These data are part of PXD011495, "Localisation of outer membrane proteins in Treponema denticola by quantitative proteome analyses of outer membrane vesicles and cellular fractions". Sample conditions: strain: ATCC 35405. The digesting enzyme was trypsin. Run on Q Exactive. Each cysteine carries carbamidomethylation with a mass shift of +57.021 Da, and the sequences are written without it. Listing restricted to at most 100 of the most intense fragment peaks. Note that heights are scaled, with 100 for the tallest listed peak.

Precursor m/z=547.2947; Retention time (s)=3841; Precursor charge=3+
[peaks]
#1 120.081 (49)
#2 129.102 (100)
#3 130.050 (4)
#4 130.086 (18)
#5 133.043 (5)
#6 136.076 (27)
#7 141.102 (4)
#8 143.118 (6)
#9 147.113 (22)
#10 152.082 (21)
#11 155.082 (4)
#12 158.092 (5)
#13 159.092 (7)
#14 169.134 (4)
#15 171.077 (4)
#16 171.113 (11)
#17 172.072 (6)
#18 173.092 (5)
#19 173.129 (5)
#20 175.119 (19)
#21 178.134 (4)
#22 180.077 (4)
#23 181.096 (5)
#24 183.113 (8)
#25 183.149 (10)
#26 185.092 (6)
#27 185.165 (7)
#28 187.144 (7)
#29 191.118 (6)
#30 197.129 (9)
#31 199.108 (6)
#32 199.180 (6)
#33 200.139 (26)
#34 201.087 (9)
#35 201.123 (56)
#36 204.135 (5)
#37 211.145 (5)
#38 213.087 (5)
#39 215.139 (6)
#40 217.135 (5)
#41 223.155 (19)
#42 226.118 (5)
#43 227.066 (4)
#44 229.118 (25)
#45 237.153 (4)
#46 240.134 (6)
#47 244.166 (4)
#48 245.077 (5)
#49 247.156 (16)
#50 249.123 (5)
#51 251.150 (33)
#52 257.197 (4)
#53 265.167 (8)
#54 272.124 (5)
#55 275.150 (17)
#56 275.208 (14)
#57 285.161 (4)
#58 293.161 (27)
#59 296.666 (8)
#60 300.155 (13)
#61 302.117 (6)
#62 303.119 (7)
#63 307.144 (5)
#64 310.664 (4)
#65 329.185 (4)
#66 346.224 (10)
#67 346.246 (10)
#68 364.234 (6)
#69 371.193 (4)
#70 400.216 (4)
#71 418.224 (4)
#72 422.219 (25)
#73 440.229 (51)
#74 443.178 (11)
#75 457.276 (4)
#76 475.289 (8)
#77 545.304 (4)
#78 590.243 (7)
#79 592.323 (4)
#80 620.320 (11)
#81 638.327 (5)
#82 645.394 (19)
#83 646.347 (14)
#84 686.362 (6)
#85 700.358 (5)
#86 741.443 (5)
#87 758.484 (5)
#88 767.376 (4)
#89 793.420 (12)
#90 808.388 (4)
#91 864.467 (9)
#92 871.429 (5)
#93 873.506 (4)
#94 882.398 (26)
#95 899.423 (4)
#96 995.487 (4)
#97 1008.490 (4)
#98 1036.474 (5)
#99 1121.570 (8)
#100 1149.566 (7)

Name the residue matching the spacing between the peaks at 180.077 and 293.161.
The spacing of 113.084 matches leucine or isoleucine (L/I), whose residue mass is 113.084.

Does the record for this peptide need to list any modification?
Yes. What should be reported: acetylation on the N-terminus.

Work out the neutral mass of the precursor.
1638.862 Da, from (m/z − 1.00728) × 3.

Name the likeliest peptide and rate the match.
#1 [Acetyl]-HLFPTEDLVAEAKK: high, 85%

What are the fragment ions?
m/z 129.102: y1-H2O
m/z 440.229: b3
m/z 120.081: immonium F
m/z 293.161: b2
m/z 882.398: b7
m/z 422.219: b3-H2O
m/z 147.113: y1
m/z 152.082: a1
m/z 645.394: y6
m/z 130.086: y1-NH3
m/z 275.150: b2-H2O
m/z 275.208: y2
m/z 300.155: int VAE
m/z 620.320: b5-H2O
m/z 443.178: int PTED
m/z 346.246: y3
m/z 475.289: y4
m/z 265.167: a2
m/z 638.327: b5
m/z 272.124: int AEA
m/z 741.443: y7-NH3
m/z 758.484: y7
m/z 873.506: y8
m/z 310.664: b5-H2O^2+
m/z 257.197: y2-H2O
m/z 371.193: int VAEA
m/z 995.487: b8
m/z 457.276: y4-H2O
m/z 180.077: b1
m/z 329.185: int EAK
m/z 767.376: b6

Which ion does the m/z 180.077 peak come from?
The peak at m/z 180.077 is assigned to b1, which represents the first residue (H), charge 1+.